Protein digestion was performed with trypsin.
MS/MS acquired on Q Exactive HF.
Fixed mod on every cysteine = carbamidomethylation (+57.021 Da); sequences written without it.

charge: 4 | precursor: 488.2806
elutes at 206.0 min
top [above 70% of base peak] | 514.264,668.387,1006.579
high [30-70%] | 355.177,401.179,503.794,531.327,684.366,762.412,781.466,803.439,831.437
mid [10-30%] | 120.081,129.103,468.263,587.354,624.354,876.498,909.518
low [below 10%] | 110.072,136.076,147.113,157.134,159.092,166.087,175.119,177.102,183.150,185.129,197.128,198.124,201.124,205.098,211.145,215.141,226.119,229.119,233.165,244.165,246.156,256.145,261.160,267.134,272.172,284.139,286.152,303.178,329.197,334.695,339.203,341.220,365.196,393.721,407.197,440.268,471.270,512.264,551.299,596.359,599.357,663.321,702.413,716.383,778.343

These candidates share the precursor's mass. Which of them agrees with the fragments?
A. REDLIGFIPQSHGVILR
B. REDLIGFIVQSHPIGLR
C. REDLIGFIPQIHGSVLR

C, that is, REDLIGFIPQIHGSVLR.

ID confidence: 99%
Annotated peaks:
110.072 imm(H)
120.081 imm(F)
175.119 y1+
177.102 internal-GF-CO
183.150 internal-IP-CO
198.124 internal-PQ-CO
201.124 internal-DL-CO
205.098 internal-GF
211.145 internal-IP
226.119 internal-PQ
229.119 internal-DL
261.160 y7+++
286.152 b2+
334.695 y6++
339.203 internal-IPQ
401.179 b3+
503.794 y9++
514.264 b4+
531.327 y5+
668.387 y6+
684.366 b6+
781.466 y7+
803.439 a7+
831.437 b7+
909.518 y8+
1006.579 y9+